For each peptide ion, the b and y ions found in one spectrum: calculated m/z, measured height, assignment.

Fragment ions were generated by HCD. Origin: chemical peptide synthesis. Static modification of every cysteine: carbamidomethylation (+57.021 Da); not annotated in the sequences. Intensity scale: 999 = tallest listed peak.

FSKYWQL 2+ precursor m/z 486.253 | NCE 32
<pre>
132.102   999 [y1+]
235.108   130 [b2+]
260.160   70 [y2+]
356.676   90 [b5++]
363.203   130 [b3+]
420.706   20 [b6++]
446.240   50 [y3+]
526.266   270 [b4+]
609.303   70 [y4+]
712.345   140 [b5+]
737.398   130 [y5+]
824.430   180 [y6+]
</pre>

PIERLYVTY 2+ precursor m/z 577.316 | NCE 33
<pre>
182.081   799 [y1+]
211.144   90 [b2+]
248.648   20 [b4++]
283.129   749 [y2+]
305.190   90 [b5++]
340.187   20 [b3+]
386.721   470 [b6++]
436.255   140 [b7++]
486.779   90 [b8++]
496.288   140 [b4+]
545.261   20 [y4+]
609.372   200 [b5+]
772.435   959 [b6+]
814.446   60 [y6+]
871.504   999 [b7+]
943.488   410 [y7+]
972.551   260 [b8+]
1056.572   250 [y8+]
</pre>

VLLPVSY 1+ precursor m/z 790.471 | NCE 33
<pre>
182.081   40 [y1+]
213.160   400 [b2+]
269.113   350 [y2+]
326.244   80 [b3+]
368.182   60 [y3+]
423.297   60 [b4+]
465.234   999 [y4+]
522.365   10 [b5+]
578.318   160 [y5+]
</pre>

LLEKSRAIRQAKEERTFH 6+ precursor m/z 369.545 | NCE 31
<pre>
156.077   999 [y1+]
227.175   30 [b2+]
280.651   119 [y4++]
303.145   45 [y2+]
345.172   611 [y5++]
404.193   30 [y3+]
409.693   45 [y6++]
472.257   15 [y11+++]
473.741   45 [y7++]
495.936   60 [y12+++]
509.259   30 [y8++]
547.969   30 [y13+++]
560.294   30 [y4+]
576.980   30 [y14+++]
689.337   30 [y5+]
818.379   45 [y6+]
</pre>

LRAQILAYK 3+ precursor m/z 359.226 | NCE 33
<pre>
147.113   509 [y1+]
235.148   40 [b4++]
270.192   140 [b2+]
310.176   470 [y2+]
341.230   160 [b3+]
381.213   440 [y3+]
469.288   999 [b4+]
494.297   240 [y4+]
582.372   260 [b5+]
607.381   20 [y5+]
695.456   10 [b6+]
</pre>

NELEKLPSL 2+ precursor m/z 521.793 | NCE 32
<pre>
132.102   230 [y1+]
219.134   190 [y2+]
244.093   709 [b2+]
316.187   999 [y3+]
357.177   210 [b3+]
400.250   20 [y7++]
429.271   230 [y4+]
486.219   100 [b4+]
557.366   230 [y5+]
614.314   30 [b5+]
686.408   350 [y6+]
727.398   210 [b6+]
799.492   250 [y7+]
824.451   10 [b7+]
911.483   40 [b8+]
</pre>

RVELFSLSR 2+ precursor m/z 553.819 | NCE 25
<pre>
175.119   999 [y1+]
256.177   90 [b2+]
262.151   50 [y2+]
366.706   60 [b6++]
375.235   40 [y3+]
385.219   430 [b3+]
462.267   60 [y4+]
466.764   70 [b8++]
498.303   90 [b4+]
609.336   90 [y5+]
645.372   190 [b5+]
722.420   320 [y6+]
732.404   210 [b6+]
845.488   310 [b7+]
851.462   160 [y7+]
932.520   410 [b8+]
950.531   440 [y8+]
</pre>

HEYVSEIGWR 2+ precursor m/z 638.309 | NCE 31
<pre>
175.119   70 [y1+]
267.109   659 [b2+]
418.220   50 [y3+]
430.172   130 [b3+]
529.241   70 [b4+]
531.304   130 [y4+]
616.273   20 [b5+]
660.346   40 [y5+]
745.315   30 [b6+]
747.378   260 [y6+]
846.447   260 [y7+]
858.399   20 [b7+]
915.421   30 [b8+]
1009.510   999 [y8+]
1138.553   529 [y9+]
</pre>